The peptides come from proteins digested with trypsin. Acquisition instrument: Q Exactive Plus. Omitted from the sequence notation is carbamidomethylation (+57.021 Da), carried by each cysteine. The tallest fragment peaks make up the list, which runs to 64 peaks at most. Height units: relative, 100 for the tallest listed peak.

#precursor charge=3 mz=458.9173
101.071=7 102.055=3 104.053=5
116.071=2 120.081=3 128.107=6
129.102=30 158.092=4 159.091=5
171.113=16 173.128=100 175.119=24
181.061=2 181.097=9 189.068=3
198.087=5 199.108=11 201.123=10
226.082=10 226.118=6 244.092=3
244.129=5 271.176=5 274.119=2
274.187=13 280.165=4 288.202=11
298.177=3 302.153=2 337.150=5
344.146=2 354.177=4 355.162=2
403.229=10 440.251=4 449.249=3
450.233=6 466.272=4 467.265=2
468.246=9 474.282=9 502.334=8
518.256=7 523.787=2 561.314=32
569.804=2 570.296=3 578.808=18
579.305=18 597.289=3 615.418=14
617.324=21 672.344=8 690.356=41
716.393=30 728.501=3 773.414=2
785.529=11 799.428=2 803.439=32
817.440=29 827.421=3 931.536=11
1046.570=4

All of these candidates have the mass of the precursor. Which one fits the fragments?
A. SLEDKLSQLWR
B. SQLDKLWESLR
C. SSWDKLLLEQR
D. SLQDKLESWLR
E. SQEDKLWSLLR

Option D. Counting the matched b and y ions gives 4 for A, 8 for B, 1 for C, 11 for D and 2 for E.

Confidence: 99%
Peak labels: a2 at 173.128 | y5 at 690.356 | y6 at 803.439 | y4 at 561.314 | y1 at 175.119 | y9-17^2 at 579.305 | y9-18^2 at 578.808 | y7 at 931.536 | y2 at 288.202 | b2 at 201.123 | y3 at 474.282 | y5-18 at 672.344 | imm(Q) at 101.071 | imm(W) at 159.091 | int DK at 244.129 | y2-17 at 271.176 | y7^2 at 466.272 | y8 at 1046.570 | y1-17 at 158.092 | int QD at 244.092 | imm(E) at 102.055 | y8^2 at 523.787 | int SW at 274.119